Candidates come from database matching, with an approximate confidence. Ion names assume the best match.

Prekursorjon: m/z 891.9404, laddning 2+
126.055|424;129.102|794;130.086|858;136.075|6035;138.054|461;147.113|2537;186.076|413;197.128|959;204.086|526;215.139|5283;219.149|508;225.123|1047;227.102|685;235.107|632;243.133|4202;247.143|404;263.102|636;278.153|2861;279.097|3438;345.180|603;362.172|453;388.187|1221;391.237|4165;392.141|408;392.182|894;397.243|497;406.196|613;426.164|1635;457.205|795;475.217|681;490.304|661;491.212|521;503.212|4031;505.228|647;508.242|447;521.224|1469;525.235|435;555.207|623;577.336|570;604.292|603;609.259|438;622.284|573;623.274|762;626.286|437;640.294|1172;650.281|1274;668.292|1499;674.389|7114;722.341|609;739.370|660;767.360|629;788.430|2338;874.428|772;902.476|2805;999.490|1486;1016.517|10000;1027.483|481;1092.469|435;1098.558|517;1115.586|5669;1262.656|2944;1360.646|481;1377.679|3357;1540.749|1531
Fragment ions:
- 147.113: y1
- 278.153: y2
- 391.237: y3
- 490.304: y4
- 577.336: y5
- 674.389: y6
- 788.430: y7
- 902.476: y8
- 1016.517: y9
- 1115.586: y10
- 1262.656: y11
- 1377.679: y12
- 1540.749: y13
- 243.133: b2
- 406.196: b3
- 521.224: b4
- 668.292: b5
- 767.360: b6
- 129.102: y1-18
- 130.086: y1-17
- 999.490: y9-17
- 1098.558: y10-17
- 1360.646: y12-17
- 225.123: b2-18
- 388.187: b3-18
- 503.212: b4-18
- 650.281: b5-18
- 1092.469: b9-17
- 215.139: a2
- 640.294: a5
- 219.149: internal FV-28
- 235.107: internal DF-28
- 247.143: internal FV
- 263.102: internal DF
- 279.097: internal YD
- 362.172: internal DFV
- 392.182: internal LYD
- 397.243: internal PSVL
- 426.164: internal YDF
- 525.235: internal YDFV
- 136.075: imm Y
Sequences that fit:
1. ELYDFVNNNPSVLMK, 0.99
Modified residues: none
Elemental formula: C80H123N19O25S
Theoretical neutral mass: 1781.8658 Da
Precursor mass error: +0.2 ppm
Explained intensity: 87%
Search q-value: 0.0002
Measured neutral mass: 1781.866 Da
Order not shown by the fragments: E1-L2

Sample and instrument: Enzymatic digestion was performed using trypsin. Instrument: Q Exactive Plus.